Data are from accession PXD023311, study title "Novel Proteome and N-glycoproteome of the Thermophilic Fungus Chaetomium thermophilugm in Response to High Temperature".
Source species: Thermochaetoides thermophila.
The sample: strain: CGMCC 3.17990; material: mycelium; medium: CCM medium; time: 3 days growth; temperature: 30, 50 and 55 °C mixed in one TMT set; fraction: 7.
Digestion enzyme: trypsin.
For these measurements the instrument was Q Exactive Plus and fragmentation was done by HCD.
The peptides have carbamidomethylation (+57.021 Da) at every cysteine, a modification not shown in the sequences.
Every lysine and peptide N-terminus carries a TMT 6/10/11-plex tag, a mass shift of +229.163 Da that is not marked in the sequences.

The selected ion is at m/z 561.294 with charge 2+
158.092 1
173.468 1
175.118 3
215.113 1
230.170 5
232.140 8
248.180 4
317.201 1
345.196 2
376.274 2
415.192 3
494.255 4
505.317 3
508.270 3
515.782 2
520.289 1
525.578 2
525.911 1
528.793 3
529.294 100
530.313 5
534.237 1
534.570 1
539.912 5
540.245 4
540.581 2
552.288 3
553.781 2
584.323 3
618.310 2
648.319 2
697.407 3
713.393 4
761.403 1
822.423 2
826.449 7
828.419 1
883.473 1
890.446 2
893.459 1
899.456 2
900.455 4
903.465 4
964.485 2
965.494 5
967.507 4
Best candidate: DGM[Oxidation]VLEGR - medium
Measured neutral mass: 1120.573 Da
Peak identities:
ion	m/z
y1-17	158.092
y1	175.118
y2-17	215.113
tag ion	230.170
y2	232.140
a1	317.201
b1	345.196
precursor-64^2	529.294
precursor-18^2	552.288
b4-64	584.323
b4	648.319
b5-64	697.407
y7-64	713.393
b5	761.403
b6-64	826.449
b7-64	883.473
b6	890.446